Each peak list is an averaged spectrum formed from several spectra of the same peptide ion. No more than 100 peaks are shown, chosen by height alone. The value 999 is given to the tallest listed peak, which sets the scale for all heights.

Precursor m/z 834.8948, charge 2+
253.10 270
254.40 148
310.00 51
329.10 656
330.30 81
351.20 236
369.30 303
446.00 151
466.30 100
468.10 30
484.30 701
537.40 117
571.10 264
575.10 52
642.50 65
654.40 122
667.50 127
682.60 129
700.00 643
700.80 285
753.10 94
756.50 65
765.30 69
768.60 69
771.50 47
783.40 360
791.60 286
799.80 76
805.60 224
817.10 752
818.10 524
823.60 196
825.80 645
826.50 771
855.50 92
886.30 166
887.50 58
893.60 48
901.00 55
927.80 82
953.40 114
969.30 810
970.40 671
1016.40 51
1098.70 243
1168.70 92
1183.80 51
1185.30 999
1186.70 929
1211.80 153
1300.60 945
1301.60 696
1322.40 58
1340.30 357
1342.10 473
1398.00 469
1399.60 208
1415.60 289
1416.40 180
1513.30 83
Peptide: RPDDAVEADEIEGPR - confident
Mods: none
Elemental formula: C68H109N21O28
Calculated mass: 1667.7751 Da
Explained intensity: 47%
Cleavages seen: 8 of 14
From protein: Protein sda1 (sda1, Q10342)
Annotated peaks:
y(3): 329.10
y(5): 571.10
y(8): 886.30
y(11): 1185.30
y(12): 1300.60
y(13): 1415.60
b(3): 369.30
b(4): 484.30
b(6): 654.40
b(7): 783.40
b(9): 969.30
b(10): 1098.70
b(3)-H2O: 351.20
b(4)-H2O: 466.30
b(5)-H2O: 537.40
b(7)-H2O: 765.30
b(12)-H2O: 1322.40
precursor-H2O(2+): 825.80
y(12) isotope: 1301.60
y(13) isotope: 1416.40

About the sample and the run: Sampled organism(s): Schizosaccharomyces pombe. The technique used to fragment the peptides was CID. Low-resolution MS/MS; allow 0.5 m/z on fragment masses.